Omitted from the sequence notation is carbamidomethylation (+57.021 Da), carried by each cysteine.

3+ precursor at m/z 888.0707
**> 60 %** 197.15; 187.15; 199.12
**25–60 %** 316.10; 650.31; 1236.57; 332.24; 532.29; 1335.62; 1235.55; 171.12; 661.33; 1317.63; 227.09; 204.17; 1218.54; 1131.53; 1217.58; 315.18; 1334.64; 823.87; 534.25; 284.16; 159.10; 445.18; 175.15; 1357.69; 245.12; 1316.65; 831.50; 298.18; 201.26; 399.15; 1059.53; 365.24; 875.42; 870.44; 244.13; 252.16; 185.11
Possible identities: {"ADEMLSEDVSVEPEGDQGLESLQGK": "90%"}
PTMs: none; Formula: C109H176N28O47S; Matched intensity: 30%; Bond coverage: 10 of 24; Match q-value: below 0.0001; Protein: Serine/threonine-protein kinase WNK1 (WNK1, Q9H4A3); Residues: 1188-1212; Species: Homo sapiens; Precursor neutral mass: 2661.190 Da; Residues the ladder does not order: A1-D2, M4-E12, P13-E14, G15-Q17, G18-L19, G24-K25
Annotation: 187.15 [b2]; 316.10 [b3]; 332.24 [y3]; 532.29 [y5]; 661.33 [y6]; 204.17 [y2]; 1131.53 [y11]; 159.10 [a2]; 445.18 [y4]; 1357.69 [y13]; 831.50 [y8]

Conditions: Source organism: Homo sapiens. Recorded for this sample: run type: fraction series; strain: HCCLM3; material: cultured cells; health: hepatocellular carcinoma; medium: DMEM with 10% fetal bovine serum; extract: whole-cell lysate tryptic peptides, high-pH reversed-phase fractionated; fraction: 1. Proteolytic enzyme: trypsin. The peptide ions were fragmented by HCD; the mass spectrometer was Q Exactive HF. Fragment m/z values are accurate only to about 0.5.